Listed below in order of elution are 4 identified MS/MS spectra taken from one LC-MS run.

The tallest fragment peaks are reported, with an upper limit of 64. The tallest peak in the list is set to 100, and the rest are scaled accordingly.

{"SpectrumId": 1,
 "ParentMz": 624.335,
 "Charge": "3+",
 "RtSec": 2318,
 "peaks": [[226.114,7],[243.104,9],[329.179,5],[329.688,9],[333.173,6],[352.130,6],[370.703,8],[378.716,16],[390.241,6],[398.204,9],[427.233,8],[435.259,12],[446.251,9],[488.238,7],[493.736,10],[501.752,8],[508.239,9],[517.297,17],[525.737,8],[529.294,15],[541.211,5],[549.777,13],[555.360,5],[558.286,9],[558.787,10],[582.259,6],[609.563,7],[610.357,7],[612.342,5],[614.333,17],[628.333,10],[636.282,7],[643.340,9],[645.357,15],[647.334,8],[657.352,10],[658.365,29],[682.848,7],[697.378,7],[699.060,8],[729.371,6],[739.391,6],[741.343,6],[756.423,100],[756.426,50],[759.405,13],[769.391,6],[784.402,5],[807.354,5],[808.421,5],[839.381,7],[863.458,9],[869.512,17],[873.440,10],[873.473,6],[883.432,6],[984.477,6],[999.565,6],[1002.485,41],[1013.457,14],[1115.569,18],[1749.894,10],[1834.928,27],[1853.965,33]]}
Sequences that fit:
- TGKEIQVIENNQALADK 0.99
Monoisotopic mass: 1869.9796 Da
Intensity explained: 41%
Taxon: Flavobacterium johnsoniae
Peak labels:
y(3) +ADK 333.173
y(5) +AL 517.297
y(6) +Q 645.357
y(7) +N 759.405
y(8) +N 873.440
y(9) +E 1002.485
y(9)++ 501.752
y(10) +I 1115.569
y(10)++ 558.286
b(5) 529.294
b(6) +Q 657.352
b(6)++ 329.179
b(7) +V 756.426
b(7)++ 378.716
b(8) +I 869.512
b(8)++ 435.259
y(6)-NH3 628.333
y(9)-H2O 984.477
y(10)-NH3++ 549.777
y(14)-NH3++ 784.402
b(4)-H2O 398.204
b(7)-NH3 739.391
internal NQAL 427.233
y(10)++ iso1 558.787

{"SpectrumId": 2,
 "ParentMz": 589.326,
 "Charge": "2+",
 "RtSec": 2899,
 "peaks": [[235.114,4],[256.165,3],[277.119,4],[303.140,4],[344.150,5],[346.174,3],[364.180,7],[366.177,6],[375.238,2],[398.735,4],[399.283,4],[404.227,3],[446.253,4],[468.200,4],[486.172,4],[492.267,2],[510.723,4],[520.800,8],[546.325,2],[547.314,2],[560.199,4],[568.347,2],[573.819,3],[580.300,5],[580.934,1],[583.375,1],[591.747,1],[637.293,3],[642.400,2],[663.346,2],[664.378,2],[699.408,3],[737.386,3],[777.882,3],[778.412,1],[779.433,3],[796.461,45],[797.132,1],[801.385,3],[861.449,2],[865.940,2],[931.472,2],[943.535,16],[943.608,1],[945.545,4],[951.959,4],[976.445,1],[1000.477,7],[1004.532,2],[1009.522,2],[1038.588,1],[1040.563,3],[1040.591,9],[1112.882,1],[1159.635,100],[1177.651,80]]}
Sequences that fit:
- HPFPGPGLSIR 0.99
Monoisotopic mass: 1176.6404 Da
Intensity explained: 45%
Taxon: Flavobacterium johnsoniae
Peak labels:
y(3) +SIR 375.238
y(6) +PGL 642.400
y(7) +G 699.408
y(8) +P 796.461
y(8)++ 398.735
y(9) +F 943.535
y(10) +P 1040.591
y(10)++ 520.800
b(2) +HP 235.114
y(8)-NH3 779.433
b(3)-H2O 364.180
parent 1177.651

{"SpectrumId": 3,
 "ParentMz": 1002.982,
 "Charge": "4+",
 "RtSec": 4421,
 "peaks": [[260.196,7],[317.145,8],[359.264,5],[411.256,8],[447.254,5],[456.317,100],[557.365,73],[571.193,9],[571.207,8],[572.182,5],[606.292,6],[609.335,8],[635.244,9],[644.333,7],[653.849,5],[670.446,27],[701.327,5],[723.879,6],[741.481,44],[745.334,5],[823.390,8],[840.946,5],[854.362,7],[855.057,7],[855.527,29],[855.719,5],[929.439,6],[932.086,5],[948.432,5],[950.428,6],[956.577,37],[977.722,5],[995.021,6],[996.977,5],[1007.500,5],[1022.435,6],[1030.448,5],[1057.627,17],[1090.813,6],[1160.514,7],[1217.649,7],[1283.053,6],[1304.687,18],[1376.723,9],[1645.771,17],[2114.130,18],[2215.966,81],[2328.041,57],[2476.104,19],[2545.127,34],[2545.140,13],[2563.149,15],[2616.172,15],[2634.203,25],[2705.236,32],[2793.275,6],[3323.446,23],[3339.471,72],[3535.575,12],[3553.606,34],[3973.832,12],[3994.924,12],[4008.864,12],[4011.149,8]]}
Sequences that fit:
- GVPNIVHGVNHNEYDPDENDIFSAASC[Carbamidomethyl]TTNAITPVLK 0.99
Monoisotopic mass: 4007.8960 Da
Intensity explained: 69%
Taxon: Flavobacterium johnsoniae
Peak labels:
y(2) +LK 260.196
y(3) +V 359.264
y(4) +P 456.317
y(5) +T 557.365
y(6) +I 670.446
y(7) +A 741.481
y(8) +N 855.527
y(9) +T 956.577
y(10) +T 1057.627
y(11) +C[Carbamidomethyl] 1217.649
y(11)++ 609.335
y(12) +S 1304.687
y(14)++ +AA 723.879
y(16)++ +FS 840.946
b(15) 1645.771
b(15)++ 823.390
b(17)++ +PD 929.439
b(20) +END 2215.966
b(22) +IF 2476.104
b(23) +S 2563.149
b(23)+++ 855.057
b(24) +A 2634.203
b(25) +A 2705.236
b(31) 3339.471
b(33) +IT 3553.606
y(12)-NH3++ 644.333
b(23)-H2O 2545.140
b(24)-H2O 2616.172
b(33)-H2O 3535.575
internal TTN 317.145

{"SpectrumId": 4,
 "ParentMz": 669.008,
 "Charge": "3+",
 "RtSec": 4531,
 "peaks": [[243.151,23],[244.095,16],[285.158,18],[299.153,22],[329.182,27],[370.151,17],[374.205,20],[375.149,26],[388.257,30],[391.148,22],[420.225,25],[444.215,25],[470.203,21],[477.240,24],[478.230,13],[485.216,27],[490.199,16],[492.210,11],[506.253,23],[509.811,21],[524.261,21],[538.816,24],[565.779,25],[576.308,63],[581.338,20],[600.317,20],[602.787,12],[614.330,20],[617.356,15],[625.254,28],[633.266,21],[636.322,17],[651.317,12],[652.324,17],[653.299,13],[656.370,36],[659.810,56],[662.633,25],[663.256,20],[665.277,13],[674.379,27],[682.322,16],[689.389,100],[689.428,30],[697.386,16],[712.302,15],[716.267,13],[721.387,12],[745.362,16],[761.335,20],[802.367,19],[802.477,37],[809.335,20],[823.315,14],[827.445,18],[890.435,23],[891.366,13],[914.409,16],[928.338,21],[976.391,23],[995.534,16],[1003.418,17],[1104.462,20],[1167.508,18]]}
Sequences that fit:
- DAGLSTSDIDEVILVGGSTR 0.90
Monoisotopic mass: 2004.0011 Da
Intensity explained: 25%
Taxon: Flavobacterium johnsoniae
Peak labels:
y(4) 420.225
y(5) +G 477.240
y(6) +V 576.308
y(7) +L 689.389
y(8) +I 802.477
b(3) +DAG 244.095
b(5) +LS 444.215
b(11) 1104.462
internal AGLS 329.182
internal STSD 391.148

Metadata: Sample organism: Flavobacterium johnsoniae. Experimental condition: medium: CYE medium. Proteins were proteolysed with trypsin. Note that the instrument was timsTOF Pro.